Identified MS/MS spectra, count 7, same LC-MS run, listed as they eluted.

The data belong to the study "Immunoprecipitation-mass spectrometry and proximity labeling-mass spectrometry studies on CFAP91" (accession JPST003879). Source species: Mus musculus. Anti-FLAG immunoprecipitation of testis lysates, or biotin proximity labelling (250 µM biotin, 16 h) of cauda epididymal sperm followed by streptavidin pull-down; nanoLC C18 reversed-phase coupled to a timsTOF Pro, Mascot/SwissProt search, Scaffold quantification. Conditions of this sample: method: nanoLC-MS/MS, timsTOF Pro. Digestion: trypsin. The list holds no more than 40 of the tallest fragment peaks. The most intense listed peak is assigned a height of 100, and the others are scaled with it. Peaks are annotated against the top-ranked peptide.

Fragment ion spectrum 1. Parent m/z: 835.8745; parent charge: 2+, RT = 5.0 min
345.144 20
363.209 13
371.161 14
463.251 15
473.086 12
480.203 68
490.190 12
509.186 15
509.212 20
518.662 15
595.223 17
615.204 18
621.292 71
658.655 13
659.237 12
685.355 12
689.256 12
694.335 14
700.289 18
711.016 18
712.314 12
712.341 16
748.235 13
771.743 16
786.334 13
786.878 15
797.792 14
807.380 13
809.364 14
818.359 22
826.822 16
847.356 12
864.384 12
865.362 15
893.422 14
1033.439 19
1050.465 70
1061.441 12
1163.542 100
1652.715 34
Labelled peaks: 463.251 (y4), 807.380 (y7 +NTE), 1050.465 (y9 +NE), 1163.542 (y10 +I), 345.144 (b3 +TEN), 621.292 (b5 +YI), 864.384 (b7 +NE), 1033.439 (y9-NH3), 712.314 (y12-NH3++), 490.190 (b4-H2O), 847.356 (b7-NH3), 1061.441 (b9-H2O)
ID: TENYINENTETQSK, probable, 90%
Matched intensity: 43%
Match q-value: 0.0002
Species: Mus musculus

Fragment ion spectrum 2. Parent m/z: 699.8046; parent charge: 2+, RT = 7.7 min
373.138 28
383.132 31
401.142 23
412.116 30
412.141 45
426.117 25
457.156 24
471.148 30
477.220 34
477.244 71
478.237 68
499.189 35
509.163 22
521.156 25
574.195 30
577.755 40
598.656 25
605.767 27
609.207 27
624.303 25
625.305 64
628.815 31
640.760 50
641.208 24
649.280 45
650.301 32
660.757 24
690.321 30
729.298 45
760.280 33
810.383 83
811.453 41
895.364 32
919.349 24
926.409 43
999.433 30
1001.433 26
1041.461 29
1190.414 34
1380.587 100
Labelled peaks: 477.244 (y4), 624.303 (y5 +F), 810.383 (y6 +W), 605.767 (y10++), 649.280 (y11++ +S), 640.760 (y11-NH3++), 401.142 (internal GNND)
ID: TSGNNDWFQSSR, probable, 90%
Matched intensity: 22%
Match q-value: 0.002
Species: Mus musculus

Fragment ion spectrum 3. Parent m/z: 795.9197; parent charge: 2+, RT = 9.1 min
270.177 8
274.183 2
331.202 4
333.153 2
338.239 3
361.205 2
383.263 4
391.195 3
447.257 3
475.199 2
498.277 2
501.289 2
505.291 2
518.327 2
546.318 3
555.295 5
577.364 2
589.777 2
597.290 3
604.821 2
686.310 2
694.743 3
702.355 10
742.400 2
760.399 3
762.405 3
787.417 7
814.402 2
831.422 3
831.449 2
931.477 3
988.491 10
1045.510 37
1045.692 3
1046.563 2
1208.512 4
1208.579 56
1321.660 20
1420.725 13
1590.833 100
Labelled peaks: 274.183 (y2 +VR), 498.277 (y4 +HS), 555.295 (y5 +G), 702.355 (y6 +F), 931.477 (y8 +TQ), 988.491 (y9 +G), 1045.510 (y10 +G), 1208.579 (y11 +Y), 1321.660 (y12 +I), 1420.725 (y13 +V), 760.399 (y14++ +V), 270.177 (b3 +AVV), 383.263 (b4 +I), 546.318 (b5 +Y), 518.327 (a5), 787.417 (p-NH3++), 1590.833 (p), 333.153 (internal QFG), 391.195 (internal IYGG)
ID: AVVIYGGTQFGHSVR, secure, 99%
Matched intensity: 84%
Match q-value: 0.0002
Species: Mus musculus

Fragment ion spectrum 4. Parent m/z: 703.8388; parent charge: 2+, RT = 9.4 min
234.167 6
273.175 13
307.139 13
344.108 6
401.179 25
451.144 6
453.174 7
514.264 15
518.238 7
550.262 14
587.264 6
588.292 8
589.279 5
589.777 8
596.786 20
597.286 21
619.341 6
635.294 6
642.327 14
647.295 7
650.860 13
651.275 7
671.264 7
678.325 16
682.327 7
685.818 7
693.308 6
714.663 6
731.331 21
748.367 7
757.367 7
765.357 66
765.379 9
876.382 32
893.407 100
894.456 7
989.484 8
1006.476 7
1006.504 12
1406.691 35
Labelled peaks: 307.139 (y2 +C(cam)K), 550.262 (y5 +SGV), 678.325 (y6 +Q), 765.357 (y7 +S), 893.407 (y8 +Q), 1006.504 (y9 +L), 596.786 (y10++ +W), 401.179 (b3 +VDW), 514.264 (b4 +L), 642.327 (b5 +Q), 876.382 (y8-NH3), 989.484 (y9-NH3), 597.286 (y10++ isotope)
ID: VDWLQSQSGVC(cam)K, secure, 99%
Matched intensity: 60%
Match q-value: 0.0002
Species: Mus musculus

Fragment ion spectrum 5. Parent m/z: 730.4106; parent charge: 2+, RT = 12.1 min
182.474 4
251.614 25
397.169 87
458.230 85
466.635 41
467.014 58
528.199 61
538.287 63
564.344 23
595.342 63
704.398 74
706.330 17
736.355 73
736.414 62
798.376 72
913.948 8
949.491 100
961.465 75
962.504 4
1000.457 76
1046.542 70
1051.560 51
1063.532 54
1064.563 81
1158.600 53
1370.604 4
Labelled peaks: 538.287 (y4), 949.491 (y8), 1063.532 (y9 +N), 1051.560 (b10), 1158.600 (y10-H2O), 595.342 (b6-NH3)
ID: ALVINTNPVEVYK, probable, 90%
Matched intensity: 28%
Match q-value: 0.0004
Species: Mus musculus

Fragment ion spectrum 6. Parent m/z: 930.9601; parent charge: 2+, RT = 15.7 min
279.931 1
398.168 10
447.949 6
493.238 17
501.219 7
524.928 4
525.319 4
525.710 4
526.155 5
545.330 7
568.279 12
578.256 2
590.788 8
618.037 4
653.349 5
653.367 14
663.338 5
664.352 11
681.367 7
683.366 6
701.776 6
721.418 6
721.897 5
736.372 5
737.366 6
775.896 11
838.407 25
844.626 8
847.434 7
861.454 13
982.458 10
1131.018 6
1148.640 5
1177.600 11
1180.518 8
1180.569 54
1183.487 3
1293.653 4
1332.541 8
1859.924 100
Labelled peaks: 737.366 (y6), 838.407 (y7 +T), 982.458 (y9 +GS), 1180.569 (y11 +PT), 590.788 (y11++), 1293.653 (y12 +L), 775.896 (y15++ +SLG), 398.168 (b3 +YFS), 568.279 (b5 +LG), 681.367 (b6 +L), 493.238 (b4-H2O), 663.338 (b6-H2O), 861.454 (b8-H2O), 653.367 (a6)
ID: YFSLGLPTGSTPLGC(cam)YK, probable, 90%
Matched intensity: 45%
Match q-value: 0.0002
Species: Mus musculus

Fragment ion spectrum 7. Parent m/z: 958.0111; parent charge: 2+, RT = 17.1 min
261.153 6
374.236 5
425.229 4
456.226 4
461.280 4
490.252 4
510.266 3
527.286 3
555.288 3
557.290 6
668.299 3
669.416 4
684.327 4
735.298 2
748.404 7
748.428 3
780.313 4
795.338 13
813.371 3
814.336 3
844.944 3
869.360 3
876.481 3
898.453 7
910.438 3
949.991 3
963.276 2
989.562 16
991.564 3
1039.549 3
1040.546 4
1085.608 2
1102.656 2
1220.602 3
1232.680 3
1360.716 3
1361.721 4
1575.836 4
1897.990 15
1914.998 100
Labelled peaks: 261.153 (y3 +GGK), 374.236 (y4 +L), 461.280 (y5 +S), 748.428 (y8 +SSL), 876.481 (y9 +Q), 989.562 (y10 +L), 1102.656 (y11 +L), 1360.716 (y13 +EE), 456.226 (b4), 555.288 (b5 +V), 684.327 (b6 +E), 813.371 (b7 +E), 1039.549 (b9 +LL), 1085.608 (y11-NH3), 1361.721 (y13 isotope)
ID: LNNNVEELLQSSLSLGGK, secure, 99%
Matched intensity: 23%
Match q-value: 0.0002
Species: Mus musculus